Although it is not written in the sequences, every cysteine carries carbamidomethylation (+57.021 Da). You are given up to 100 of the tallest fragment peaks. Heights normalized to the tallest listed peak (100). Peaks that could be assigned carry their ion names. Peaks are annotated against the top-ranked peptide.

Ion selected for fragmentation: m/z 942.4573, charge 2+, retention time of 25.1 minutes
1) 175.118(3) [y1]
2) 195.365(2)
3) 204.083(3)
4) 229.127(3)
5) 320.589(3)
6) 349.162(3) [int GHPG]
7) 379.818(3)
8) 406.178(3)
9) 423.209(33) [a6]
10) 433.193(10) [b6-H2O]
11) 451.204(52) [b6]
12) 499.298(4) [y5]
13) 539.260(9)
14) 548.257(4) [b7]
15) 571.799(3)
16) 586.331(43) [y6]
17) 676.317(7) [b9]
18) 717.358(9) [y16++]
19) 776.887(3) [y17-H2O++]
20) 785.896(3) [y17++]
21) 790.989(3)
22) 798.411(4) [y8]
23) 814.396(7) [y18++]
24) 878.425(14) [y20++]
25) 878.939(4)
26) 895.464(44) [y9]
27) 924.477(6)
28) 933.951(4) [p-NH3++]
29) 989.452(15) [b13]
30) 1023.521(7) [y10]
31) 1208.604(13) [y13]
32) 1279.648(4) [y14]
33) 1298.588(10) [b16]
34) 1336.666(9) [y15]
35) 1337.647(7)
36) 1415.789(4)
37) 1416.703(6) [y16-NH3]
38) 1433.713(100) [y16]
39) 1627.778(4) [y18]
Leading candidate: GAGAGHPGAGGAQPPDSPAGVR
P(correct): 99%
Molecular formula: C78H122N28O27
Theoretical neutral mass: 1882.9034 Da
Precursor mass error: -1.8 ppm
Explained intensity: 89%
Backbone bonds with an ion: 13 of 21
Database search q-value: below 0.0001
Source protein: Beta-1-syntrophin (SNTB1, Q13884)
Protein positions: 71-92
Taxon: Homo sapiens

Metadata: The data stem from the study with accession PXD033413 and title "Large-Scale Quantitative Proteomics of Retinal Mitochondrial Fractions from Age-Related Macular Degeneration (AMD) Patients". The specimen is from Homo sapiens. Sample conditions: material: retinal pigment epithelium, organelle-enriched fraction; clinical group: no AMD (Minnesota Grading System stage 1). Protein digestion was performed with trypsin. Acquisition was done on Orbitrap Fusion Lumos.